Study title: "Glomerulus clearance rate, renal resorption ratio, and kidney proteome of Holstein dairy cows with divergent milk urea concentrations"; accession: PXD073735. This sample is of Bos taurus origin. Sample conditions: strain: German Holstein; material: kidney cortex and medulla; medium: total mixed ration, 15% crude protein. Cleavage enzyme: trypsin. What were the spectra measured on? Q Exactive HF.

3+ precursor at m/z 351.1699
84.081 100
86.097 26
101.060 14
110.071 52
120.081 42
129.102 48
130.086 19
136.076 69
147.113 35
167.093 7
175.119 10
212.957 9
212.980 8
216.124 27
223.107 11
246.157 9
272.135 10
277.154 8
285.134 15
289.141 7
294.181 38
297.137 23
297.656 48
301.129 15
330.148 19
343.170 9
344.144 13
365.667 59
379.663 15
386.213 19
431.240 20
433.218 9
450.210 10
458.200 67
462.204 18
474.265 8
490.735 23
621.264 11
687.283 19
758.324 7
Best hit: ADRDYHFK - confident
Theoretical neutral mass: 1050.4883 Da
Precursor mass error: -0.4 ppm
Share of listed intensity explained: 71%
Bond coverage: 7 of 7
Neutral mass: 1050.488 Da
Assigned peaks: 84.081: immonium K-NH3; 110.071: immonium H; 120.081: immonium F; 129.102: y1-H2O; 130.086: y1-NH3; 136.076: immonium Y; 147.113: y1; 216.124: y3 2+; 272.135: int. DR; 277.154: y2-NH3; 285.134: int. HF; 289.141: y4-NH3 2+; 294.181: y2; 297.656: y4 2+; 301.129: int. YH; 343.170: b3; 379.663: b6 2+; 431.240: y3; 433.218: y6 2+; 458.200: b4; 490.735: y7 2+; 621.264: b5; 758.324: b6